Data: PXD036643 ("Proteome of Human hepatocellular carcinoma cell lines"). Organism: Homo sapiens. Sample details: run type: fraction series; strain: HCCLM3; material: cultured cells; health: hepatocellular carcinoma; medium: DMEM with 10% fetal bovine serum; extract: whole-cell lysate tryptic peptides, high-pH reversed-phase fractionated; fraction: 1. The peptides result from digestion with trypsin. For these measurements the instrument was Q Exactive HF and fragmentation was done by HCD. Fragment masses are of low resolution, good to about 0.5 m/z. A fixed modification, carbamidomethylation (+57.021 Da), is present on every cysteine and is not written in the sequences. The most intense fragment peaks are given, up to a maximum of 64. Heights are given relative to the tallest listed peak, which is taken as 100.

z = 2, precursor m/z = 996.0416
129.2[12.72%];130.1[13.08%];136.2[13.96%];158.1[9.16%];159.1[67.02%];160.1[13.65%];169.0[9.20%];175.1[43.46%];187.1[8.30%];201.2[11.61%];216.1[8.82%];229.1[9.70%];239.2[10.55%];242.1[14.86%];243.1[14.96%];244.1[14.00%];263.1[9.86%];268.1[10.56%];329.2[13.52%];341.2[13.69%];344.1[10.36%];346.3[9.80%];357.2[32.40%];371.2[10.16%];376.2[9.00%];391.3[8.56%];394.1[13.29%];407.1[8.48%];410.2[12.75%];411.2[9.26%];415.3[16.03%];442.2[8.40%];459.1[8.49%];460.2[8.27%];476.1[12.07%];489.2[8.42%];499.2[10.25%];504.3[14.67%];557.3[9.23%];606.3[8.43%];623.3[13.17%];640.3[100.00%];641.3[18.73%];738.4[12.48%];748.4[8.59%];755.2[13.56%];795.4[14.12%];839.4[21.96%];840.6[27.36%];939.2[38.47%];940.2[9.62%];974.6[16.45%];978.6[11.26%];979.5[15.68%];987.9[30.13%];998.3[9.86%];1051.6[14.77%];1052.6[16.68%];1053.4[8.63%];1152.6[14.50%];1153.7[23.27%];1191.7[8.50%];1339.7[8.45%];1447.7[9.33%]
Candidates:
#1 DIWLGAQRPDTLLTHVR, fairly high
PTMs: none; Elemental formula: C89H143N27O25; Calculated mass: 1990.0748 Da; Precursor error: -3.1 ppm; Backbone bonds with an ion: 7 of 16; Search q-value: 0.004; Order not fixed by the main ion series: D1-I2, L4-R8, P9-D10, L12-T14, H15-V16
Marked peaks:
158.1	y1-17
159.1	imm. W
175.1	y1
201.2	a2
229.1	b2
411.2	y3
415.3	b3
557.3	a5
738.4	y6
839.4	y7
987.9	precursor-17^2+
1051.6	y9
1152.6	b10